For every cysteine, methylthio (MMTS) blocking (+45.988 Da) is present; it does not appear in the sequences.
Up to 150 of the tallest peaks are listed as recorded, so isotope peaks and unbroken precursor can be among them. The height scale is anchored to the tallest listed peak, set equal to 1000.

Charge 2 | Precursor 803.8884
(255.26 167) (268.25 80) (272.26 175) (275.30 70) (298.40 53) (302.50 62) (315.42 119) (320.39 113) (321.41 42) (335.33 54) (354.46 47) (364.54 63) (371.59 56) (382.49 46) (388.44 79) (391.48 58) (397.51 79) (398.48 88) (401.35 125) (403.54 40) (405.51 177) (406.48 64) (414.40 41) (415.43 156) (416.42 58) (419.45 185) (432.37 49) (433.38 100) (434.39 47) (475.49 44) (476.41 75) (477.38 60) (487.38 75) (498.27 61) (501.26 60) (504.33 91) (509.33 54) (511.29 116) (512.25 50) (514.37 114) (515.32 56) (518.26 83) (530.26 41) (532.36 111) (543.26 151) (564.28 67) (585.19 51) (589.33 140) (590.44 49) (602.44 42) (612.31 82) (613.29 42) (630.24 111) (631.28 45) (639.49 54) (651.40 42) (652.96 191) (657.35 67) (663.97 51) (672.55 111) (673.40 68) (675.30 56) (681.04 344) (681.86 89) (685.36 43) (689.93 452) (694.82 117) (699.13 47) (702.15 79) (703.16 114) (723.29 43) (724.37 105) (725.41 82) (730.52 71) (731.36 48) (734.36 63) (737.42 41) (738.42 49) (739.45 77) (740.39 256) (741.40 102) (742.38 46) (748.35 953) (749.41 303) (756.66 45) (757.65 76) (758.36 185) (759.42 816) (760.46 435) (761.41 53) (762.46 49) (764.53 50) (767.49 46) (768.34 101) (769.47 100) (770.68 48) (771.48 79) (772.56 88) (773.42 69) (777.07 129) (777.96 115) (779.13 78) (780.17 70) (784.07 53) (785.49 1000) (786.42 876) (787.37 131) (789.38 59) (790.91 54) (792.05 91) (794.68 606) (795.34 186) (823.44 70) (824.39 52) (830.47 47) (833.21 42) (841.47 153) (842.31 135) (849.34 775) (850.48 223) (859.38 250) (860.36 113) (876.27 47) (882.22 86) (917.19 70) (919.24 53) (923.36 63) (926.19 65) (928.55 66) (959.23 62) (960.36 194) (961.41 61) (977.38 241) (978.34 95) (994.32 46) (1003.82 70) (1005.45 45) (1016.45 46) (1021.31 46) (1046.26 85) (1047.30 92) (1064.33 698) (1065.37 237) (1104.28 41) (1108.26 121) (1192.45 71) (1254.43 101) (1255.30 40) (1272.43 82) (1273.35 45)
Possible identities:
  LDWQSQTPSSAASTK	99%
PTMs: none
Calculated mass: 1605.7635 Da
Intensity explained: 35%
Protein match: Dynamin-type G domain-containing protein (BEMITA_LOCUS6268, A0A9P0F0W2)
Organism: Bemisia tabaci
Precursor neutral mass: 1605.762 Da
Order not fixed by the main ion series: L1-D2, S10-A12, S13-K15
Peak labels:
mz,ion
564.28,y6+
651.40,y7+
748.35,y8+
849.34,y9+
977.38,y10+
1064.33,y11+
1192.45,y12+
689.93,y13++
543.26,b4+
630.24,b5+
758.36,b6+
859.38,b7+
1272.43,b12+
681.04,y13-H2O++
612.31,b5-H2O+
740.39,b6-H2O+
841.47,b7-H2O+
1254.43,b12-H2O+
794.68,p-H2O++
631.28,b5+ 13C
749.41,y8+ 13C
850.48,y9+ 13C
860.36,b7+ 13C
978.34,y10+ 13C
1065.37,y11+ 13C
1255.30,b12-H2O+ 13C
1273.35,b12+ 13C

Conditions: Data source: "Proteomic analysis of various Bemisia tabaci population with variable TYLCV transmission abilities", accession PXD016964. Sample: Bemisia tabaci. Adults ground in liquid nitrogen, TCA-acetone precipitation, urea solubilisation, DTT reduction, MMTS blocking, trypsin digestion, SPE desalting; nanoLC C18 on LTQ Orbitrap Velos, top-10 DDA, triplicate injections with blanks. Sample conditions: material: whole adult insects; medium: cotton seedlings. Protein digestion was performed with trypsin. Spectra from LTQ Orbitrap Velos. MS2 resolution: low (0.5 m/z tolerance).